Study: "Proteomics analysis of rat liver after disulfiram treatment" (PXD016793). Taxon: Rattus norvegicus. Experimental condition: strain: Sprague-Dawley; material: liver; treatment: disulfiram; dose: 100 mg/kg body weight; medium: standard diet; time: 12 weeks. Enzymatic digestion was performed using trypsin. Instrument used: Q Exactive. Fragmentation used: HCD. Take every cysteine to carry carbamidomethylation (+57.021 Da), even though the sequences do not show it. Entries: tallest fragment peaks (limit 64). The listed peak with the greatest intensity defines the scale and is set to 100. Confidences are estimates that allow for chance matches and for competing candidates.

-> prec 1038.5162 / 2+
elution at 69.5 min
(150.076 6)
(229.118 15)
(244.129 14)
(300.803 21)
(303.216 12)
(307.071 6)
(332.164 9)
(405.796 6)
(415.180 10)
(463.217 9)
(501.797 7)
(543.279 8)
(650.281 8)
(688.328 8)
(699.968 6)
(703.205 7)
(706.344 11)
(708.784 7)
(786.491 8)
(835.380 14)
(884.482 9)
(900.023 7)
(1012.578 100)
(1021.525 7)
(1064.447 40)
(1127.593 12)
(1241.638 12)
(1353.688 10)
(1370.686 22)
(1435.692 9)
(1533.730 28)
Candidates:
- LDADKYENDPELEQIRK, probability 0.99
Elemental formula: C89H142N24O33
Share of listed intensity explained: 72%
Cleavages seen: 9 of 16
Protein match: Acireductone dioxygenase (Adi1, Q562C9)
Residues: 41-57
Precursor neutral mass: 2075.018 Da
Identified fragments:
* 1012.578 = y8
* 1064.447 = b9
* 1533.730 = y12
* 1370.686 = y11
* 229.118 = b2
* 244.129 = int. DK
* 835.380 = b7
* 1241.638 = y10
* 1127.593 = y9
* 303.216 = y2
* 706.344 = b6
* 415.180 = b4
* 1353.688 = y11-NH3
* 786.491 = y6
* 543.279 = b5
* 688.328 = b6-H2O